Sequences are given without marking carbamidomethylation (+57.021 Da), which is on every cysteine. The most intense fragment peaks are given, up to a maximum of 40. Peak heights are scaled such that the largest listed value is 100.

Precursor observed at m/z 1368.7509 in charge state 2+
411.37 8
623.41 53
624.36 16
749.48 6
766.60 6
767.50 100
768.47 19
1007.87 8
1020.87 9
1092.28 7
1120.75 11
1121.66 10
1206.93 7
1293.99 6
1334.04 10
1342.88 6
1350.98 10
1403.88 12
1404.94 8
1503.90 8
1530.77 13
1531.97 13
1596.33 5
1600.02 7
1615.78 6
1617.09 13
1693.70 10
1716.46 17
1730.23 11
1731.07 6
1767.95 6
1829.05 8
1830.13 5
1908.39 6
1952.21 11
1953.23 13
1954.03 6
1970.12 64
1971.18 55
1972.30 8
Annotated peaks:
  411.37 y3 +ILR(+10)
  767.50 y7
  1334.04 y12
  1617.09 y15 +GPE
  1730.23 y16 +I
  1829.05 y17 +V
  623.41 b5
  1007.87 b8 +WVV
  1120.75 b9 +I
  1403.88 b12 +GPE
  1531.97 b13 +Q
  766.60 b13(2+)
  1970.12 b17
  749.48 y7-H2O
  1600.02 y15-NH3
  1952.21 b17-H2O
  1503.90 a13
  624.36 b5 iso1
  768.47 y7 iso1
  1121.66 b9 iso1
  1404.94 b12 iso1
  1731.07 y16 iso1
  1830.13 y17 iso1
  1971.18 b17 iso1
Proposed sequence: R(+10)QNVDWVVIGPEQPLIDGLADILR(+10)
How sure: 90%
Alternative assignments: nothing close
PTMs: a heavy SILAC label on R1 and a heavy SILAC label on R24; Error: -0.0 ppm; Explained intensity: 78%; Bonds covered: 8 of 23; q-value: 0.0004; Organism: Staphylococcus aureus

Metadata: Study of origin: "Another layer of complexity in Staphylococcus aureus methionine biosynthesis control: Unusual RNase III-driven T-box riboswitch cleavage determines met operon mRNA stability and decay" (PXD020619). Sample: Staphylococcus aureus subsp. aureus str. Newman. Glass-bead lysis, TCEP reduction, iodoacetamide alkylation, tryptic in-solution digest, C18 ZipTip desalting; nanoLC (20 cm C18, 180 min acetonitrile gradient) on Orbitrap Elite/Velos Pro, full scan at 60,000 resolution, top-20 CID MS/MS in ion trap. The sample: strain: Newman; material: cells; medium: chemically defined medium without methionine; treatment: methionine addition after methionine deprivation; dose: 10 mM methionine. The protease here was trypsin. Low-resolution MS/MS; allow 0.5 m/z on fragment masses.